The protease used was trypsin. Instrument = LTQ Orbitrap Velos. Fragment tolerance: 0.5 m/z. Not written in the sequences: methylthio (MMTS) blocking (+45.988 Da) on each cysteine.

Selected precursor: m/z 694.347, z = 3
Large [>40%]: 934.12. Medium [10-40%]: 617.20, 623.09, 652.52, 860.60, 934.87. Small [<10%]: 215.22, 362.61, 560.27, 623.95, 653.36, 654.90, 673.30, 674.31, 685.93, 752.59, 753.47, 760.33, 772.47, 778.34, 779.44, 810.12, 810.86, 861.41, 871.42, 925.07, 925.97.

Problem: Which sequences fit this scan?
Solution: TIFTDISGPFMVQQHFGR
Confidence: 99%

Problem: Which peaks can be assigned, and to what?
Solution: 617.20: y16-H2O+++; 623.09: y16+++; 652.52: y11++; 673.30: b6-H2O; 674.31: b6-H2O 13C; 752.59: y13++; 778.34: b7; 779.44: b7 13C; 810.12: y14++; 860.60: y15++; 925.07: y16-H2O++; 934.12: y16++

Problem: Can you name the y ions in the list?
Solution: y11, y13, y14, y15 and y16.